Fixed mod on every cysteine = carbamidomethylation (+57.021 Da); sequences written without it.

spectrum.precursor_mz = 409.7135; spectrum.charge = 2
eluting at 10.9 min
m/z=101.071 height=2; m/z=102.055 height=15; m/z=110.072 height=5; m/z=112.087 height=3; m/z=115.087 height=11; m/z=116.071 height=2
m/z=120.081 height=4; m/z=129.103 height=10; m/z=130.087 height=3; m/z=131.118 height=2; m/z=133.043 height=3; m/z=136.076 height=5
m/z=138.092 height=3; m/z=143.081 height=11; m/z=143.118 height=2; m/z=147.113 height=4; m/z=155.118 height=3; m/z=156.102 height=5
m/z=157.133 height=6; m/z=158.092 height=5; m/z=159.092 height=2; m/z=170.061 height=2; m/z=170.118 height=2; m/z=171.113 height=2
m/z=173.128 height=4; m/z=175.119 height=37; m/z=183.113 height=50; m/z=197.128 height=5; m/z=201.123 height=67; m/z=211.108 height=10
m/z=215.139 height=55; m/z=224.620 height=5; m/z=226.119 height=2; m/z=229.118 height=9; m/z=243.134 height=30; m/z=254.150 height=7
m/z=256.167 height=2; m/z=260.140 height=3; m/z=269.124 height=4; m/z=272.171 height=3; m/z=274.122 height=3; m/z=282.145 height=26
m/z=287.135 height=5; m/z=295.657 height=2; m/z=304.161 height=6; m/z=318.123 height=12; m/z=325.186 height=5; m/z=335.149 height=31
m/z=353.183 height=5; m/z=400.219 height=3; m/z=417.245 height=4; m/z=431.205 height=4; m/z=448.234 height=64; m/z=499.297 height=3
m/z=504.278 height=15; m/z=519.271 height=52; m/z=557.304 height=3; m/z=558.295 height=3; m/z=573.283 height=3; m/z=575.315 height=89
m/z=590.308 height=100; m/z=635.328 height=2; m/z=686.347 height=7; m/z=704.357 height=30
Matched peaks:
mz,ion
175.119,y1
335.149,y2
448.234,y3
519.271,y4
260.140,y4²⁺
590.308,y5
295.657,y5²⁺
229.118,b2
158.092,y1-NH3
318.123,y2-NH3
431.205,y3-NH3
573.283,y5-NH3
211.108,b2-H2O
282.145,b3-H2O
353.183,b4-H2O
102.055,a1
201.123,a2
115.087,internal AA-CO
143.081,internal AA
143.118,internal VA-CO
171.113,internal VA
256.167,internal AAL
274.122,internal LC
112.087,imm. R-NH3
133.043,imm. C(cam)
Match: EVAALCR (near certain)
Mods: only the fixed ones
Molecular formula: C33H59N11O11S
Precursor mass error: +1.0 ppm
Explained intensity: 55%
Bond coverage: 5 of 6
From protein: X-ray repair cross-complementing protein 6 (XRCC6, P12956)
Position in protein: 393-399
Precursor neutral mass: 817.412 Da
Order not fixed by the main ion series: E1-V2

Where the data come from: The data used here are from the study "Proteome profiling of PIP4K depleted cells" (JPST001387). The sample is from Homo sapiens. Experimental condition: strain: U2OS; material: cells. Cleaved with trypsin. The peptides were measured on Q Exactive.